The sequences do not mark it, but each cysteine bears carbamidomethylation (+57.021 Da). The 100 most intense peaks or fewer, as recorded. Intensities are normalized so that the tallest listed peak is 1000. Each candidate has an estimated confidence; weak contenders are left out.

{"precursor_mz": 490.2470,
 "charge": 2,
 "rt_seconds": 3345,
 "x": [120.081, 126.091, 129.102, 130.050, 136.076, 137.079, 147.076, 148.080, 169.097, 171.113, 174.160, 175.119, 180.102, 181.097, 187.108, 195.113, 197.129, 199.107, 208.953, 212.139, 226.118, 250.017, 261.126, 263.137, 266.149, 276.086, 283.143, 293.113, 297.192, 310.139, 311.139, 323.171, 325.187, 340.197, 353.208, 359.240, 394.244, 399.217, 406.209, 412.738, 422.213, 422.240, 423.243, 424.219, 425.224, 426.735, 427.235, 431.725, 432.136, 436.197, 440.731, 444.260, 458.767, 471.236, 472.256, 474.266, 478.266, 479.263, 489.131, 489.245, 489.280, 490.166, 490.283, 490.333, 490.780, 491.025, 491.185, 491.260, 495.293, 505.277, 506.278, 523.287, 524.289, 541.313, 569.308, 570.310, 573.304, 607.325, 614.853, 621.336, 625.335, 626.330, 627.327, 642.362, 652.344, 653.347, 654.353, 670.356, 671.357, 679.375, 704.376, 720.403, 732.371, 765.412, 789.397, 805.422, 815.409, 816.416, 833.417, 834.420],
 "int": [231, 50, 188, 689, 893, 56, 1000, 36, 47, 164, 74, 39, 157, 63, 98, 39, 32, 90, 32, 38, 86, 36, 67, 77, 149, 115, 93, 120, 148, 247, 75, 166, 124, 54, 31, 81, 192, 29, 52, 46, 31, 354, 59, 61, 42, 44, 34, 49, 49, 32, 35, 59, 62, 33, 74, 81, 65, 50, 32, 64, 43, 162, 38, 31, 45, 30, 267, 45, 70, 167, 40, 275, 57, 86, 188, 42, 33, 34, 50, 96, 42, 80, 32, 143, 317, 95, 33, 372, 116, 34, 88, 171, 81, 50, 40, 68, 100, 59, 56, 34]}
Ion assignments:
| m/z | ion |
|---|---|
| 147.08 | y1 +Q |
| 310.14 | y2 +Y |
| 199.11 | b2 +TP |
| 424.22 | b5 +PAG |
| 523.29 | b6 +V |
| 670.36 | b7 +F |
| 833.42 | b8 +Y |
| 130.05 | y1-NH3 |
| 293.11 | y2-NH3 |
| 181.10 | b2-H2O |
| 406.21 | b5-H2O |
| 505.28 | b6-H2O |
| 652.34 | b7-H2O |
| 815.41 | b8-H2O |
| 171.11 | a2 |
| 495.29 | a6 |
| 642.36 | a7 |
| 805.42 | a8 |
| 169.10 | int. PA |
| 195.11 | int. PP |
| 226.12 | int. PAG |
| 266.15 | int. PPA |
| 283.14 | int. FY-CO |
| 311.14 | int. FY |
| 323.17 | int. PPAG |
| 325.19 | int. PAGV |
| 422.24 | int. PPAGV |
| 472.26 | int. PAGVF |
| 569.31 | int. PPAGVF |
| 120.08 | imm(F) |
| 136.08 | imm(Y) |
| 137.08 | imm(Y) isotope |
| 148.08 | y1 isotope |
| 423.24 | int. PPAGV isotope |
| 506.28 | b6-H2O isotope |
| 524.29 | b6 isotope |
| 570.31 | int. PPAGVF isotope |
| 653.35 | b7-H2O isotope |
| 654.35 | b7-H2O 2nd isotope |
| 671.36 | b7 isotope |
| 816.42 | b8-H2O isotope |
| 834.42 | b8 isotope |
Shortlist:
- TPPAGVFYQ - 98%
Mods: none | Formula: C47H66N10O13 | Matched intensity: 65% | Backbone bonds with an ion: 5 of 8 | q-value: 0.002 | Peptide ends: one end was not made by the enzyme

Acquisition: Peptides were produced with trypsin as the protease. The instrument in this experiment was Q Exactive HF.